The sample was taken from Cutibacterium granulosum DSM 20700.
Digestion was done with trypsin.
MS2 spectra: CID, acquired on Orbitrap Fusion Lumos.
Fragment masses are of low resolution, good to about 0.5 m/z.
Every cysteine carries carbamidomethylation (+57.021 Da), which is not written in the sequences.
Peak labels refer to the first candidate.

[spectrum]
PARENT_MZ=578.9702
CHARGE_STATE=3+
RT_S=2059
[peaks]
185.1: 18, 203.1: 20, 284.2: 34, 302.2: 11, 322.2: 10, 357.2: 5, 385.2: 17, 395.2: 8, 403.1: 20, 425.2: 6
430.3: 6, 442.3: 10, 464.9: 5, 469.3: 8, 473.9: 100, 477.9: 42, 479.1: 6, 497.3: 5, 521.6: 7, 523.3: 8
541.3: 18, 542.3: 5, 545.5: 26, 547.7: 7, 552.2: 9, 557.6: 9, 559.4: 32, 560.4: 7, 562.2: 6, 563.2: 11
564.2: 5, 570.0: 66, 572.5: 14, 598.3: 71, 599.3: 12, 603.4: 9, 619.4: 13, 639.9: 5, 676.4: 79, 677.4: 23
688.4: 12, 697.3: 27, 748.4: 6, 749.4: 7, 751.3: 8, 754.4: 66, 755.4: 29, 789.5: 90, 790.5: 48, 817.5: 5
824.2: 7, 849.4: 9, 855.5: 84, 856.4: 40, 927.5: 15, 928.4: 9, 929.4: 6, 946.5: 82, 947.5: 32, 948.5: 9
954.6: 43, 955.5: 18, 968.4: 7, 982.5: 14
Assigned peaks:
y4: 562.2
y5 +G: 619.4
y6 +E: 748.4
y7 +T: 849.4
y7³⁺: 284.2
y8 +P: 946.5
y8²⁺: 473.9
b5: 563.2
b6 +L: 676.4
b7 +I: 789.5
b7²⁺: 395.2
y8-H2O²⁺: 464.9
b5 M+1: 564.2
b6 M+1: 677.4
b7 M+1: 790.5
y8 M+1: 947.5
Best hit: RSFATLIPTEGHYSR
Confidence in the match: 0.99
Modifications: none | Elemental formula: C77H119N23O23 | Calculated monoisotopic mass: 1733.8849 Da | Precursor mass error: +2.2 ppm | Intensity explained: 38% | Backbone bonds with an ion: 7 of 14 | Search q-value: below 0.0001 | Residues the ladder does not order: R1-T5, H12-R15